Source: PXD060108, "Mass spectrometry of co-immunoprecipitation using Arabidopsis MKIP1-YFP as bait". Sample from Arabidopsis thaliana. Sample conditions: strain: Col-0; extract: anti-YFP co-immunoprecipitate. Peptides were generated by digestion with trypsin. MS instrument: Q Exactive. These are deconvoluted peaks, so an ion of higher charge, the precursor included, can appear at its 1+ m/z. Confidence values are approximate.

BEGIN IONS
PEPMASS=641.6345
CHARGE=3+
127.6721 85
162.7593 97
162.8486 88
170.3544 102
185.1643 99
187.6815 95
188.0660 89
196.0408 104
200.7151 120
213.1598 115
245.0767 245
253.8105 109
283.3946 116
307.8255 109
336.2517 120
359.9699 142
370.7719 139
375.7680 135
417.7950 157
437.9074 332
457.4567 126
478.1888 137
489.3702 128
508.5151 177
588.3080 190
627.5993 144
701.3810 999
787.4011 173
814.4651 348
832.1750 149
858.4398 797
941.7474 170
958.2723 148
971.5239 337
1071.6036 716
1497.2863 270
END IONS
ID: DESSPYAAMLAAQDVAQR
P(correct): 90%
Runners-up: n/a
PTMs: none; Theoretical neutral mass: 1921.8840 Da; Error: -1.2 ppm; Precursor neutral mass: 1921.882 Da
Ions assigned: 588.3080 -> y5, 787.4011 -> y7, 858.4398 -> y8, 971.5239 -> y9, 245.0767 -> b2